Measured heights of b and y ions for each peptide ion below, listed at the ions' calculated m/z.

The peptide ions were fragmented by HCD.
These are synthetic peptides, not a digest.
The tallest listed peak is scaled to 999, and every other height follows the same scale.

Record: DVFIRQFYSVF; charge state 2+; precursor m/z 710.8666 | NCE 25
(166.086,789) y1
(215.103,380) b2
(265.155,639) y2
(352.187,130) y3
(362.171,290) b3
(453.745,100) b7++
(475.255,70) b4
(515.250,130) y4
(535.277,220) b8++
(578.793,569) b9++
(603.819,60) y9++
(628.327,70) b10++
(631.356,130) b5
(662.318,20) y5
(759.415,170) b6
(906.483,559) b7
(946.478,180) y7
(1059.562,130) y8
(1069.547,709) b8
(1156.579,999) b9
(1206.631,150) y9
(1255.647,440) b10

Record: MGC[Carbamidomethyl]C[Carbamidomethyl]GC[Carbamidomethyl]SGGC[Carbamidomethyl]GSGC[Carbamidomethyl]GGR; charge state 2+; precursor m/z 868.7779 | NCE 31
(175.119,100) y1
(232.140,70) y2
(289.162,230) y3
(349.100,509) b3
(449.193,80) y4
(506.214,410) y5
(509.131,60) b4
(566.152,70) b5
(593.246,210) y6
(650.267,430) y7
(694.732,90) y14++
(774.747,170) y15++
(803.258,150) y16++
(810.298,250) y8
(867.320,390) y9
(924.341,819) y10
(1011.373,999) y11
(1171.404,470) y12
(1228.425,989) y13
(1388.456,519) y14
(1605.508,70) y16

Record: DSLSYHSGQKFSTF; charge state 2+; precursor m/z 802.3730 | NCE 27
(166.086,220) y1
(203.066,270) b2
(267.134,679) y2
(316.150,250) b3
(354.166,200) y3
(403.182,370) b4
(501.234,170) y4
(519.754,460) y9++
(552.259,210) b10++
(601.285,280) y10++
(625.794,959) b11++
(629.329,450) y5
(644.801,649) y11++
(669.310,999) b12++
(701.344,430) y12++
(703.305,719) b6
(719.833,939) b13++
(744.859,839) y13++
(757.388,80) y6
(790.337,440) b7
(814.409,440) y7
(847.358,140) b8
(901.441,929) y8
(975.417,649) b9
(1038.500,969) y9
(1103.512,519) b10
(1201.564,320) y10
(1250.580,140) b11
(1288.596,310) y11
(1337.612,140) b12

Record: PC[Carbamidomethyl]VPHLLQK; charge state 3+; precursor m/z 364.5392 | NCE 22
(147.113,240) y1
(251.173,50) y4++
(258.091,160) b2
(275.171,120) y2
(296.139,999) b5++
(319.703,100) y5++
(352.681,659) b6++
(357.159,260) b3
(368.229,340) y6++
(388.255,380) y3
(409.223,280) b7++
(417.763,180) y7++
(454.212,190) b4
(473.252,300) b8++
(497.779,539) y8++
(501.340,659) y4
(591.271,340) b5
(638.398,80) y5
(704.355,80) b6
(735.451,619) y6
(817.439,60) b7

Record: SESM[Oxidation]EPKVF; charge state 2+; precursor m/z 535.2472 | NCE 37
(166.086,739) y1
(217.082,919) b2
(265.155,160) y2
(304.114,170) b3
(383.694,30) y6++
(393.250,190) y3
(427.210,30) y7++
(451.149,50) b4
(490.302,999) y4
(580.192,80) b5
(619.345,130) y5
(677.245,20) b6
(766.380,80) y6
(805.340,30) b7
(853.412,340) y7
(904.408,50) b8
(982.455,10) y8

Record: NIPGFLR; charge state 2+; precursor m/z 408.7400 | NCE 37
(175.119,340) y1
(228.134,40) b2
(288.203,50) y2
(295.176,120) y5++
(435.271,70) y3
(492.293,490) y4
(589.346,999) y5

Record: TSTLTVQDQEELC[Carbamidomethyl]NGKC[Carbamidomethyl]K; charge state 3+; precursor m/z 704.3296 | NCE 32
(147.113,50) y1
(189.087,260) b2
(290.135,100) b3
(307.143,200) y2
(403.219,40) b4
(440.212,30) y7++
(492.260,120) y4
(606.303,120) y5
(633.284,60) y10++
(690.798,190) y11++
(754.827,440) y12++
(766.333,230) y6
(804.361,509) y13++
(854.885,999) y14++
(879.418,210) y7
(902.923,40) b16++
(911.427,250) y15++
(961.951,270) y16++
(1008.460,210) y8
(1137.503,140) y9
(1380.588,140) y11

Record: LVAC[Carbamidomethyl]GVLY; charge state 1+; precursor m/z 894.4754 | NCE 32
(182.081,30) y1
(213.160,400) b2
(284.197,290) b3
(295.165,140) y2
(444.228,110) b4
(501.249,999) b5
(600.317,460) b6
(611.286,50) y5
(713.401,80) b7